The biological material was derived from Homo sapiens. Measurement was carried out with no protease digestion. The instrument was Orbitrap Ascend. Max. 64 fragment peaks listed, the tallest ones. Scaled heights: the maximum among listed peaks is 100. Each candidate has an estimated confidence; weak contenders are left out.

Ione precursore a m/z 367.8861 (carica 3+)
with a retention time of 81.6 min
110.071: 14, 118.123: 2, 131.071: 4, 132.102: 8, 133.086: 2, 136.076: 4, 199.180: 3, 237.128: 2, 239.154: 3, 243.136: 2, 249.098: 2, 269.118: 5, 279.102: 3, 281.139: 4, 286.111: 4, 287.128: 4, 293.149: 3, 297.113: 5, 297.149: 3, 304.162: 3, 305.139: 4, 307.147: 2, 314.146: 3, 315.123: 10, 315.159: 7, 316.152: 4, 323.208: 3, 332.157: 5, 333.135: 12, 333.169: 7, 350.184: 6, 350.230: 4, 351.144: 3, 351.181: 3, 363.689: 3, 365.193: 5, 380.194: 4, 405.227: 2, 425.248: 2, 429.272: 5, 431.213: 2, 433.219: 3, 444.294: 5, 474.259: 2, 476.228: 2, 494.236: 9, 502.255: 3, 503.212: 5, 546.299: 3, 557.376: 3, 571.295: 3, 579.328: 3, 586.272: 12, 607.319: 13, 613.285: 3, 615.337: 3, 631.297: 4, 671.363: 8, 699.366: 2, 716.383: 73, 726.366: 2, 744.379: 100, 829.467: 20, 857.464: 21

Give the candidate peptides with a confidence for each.
LEHNLHLLI, 0.99

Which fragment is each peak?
{"132.10": "y_1", "243.14": "b_2", "380.19": "b_3", "494.24": "b_4", "607.32": "b_5", "304.16": "b_5 2+", "744.38": "b_6", "857.46": "b_7", "476.23": "b_4-H2O", "726.37": "b_6-H2O", "363.69": "b_6-H2O 2+", "579.33": "a_5", "716.38": "a_6", "829.47": "a_7", "365.19": "int(HNL)", "502.26": "int(HNLH)", "110.07": "imm. H"}

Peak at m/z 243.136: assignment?
The ion at m/z 243.136 is b_2, corresponding to the first 2 residues (LE), charge 1+.

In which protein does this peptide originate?
Mediator of RNA polymerase II transcription subunit 17 (MED17, Q9NVC6), residues 371 to 379.

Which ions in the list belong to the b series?
b2, b3, b4, b5, b6 and b7.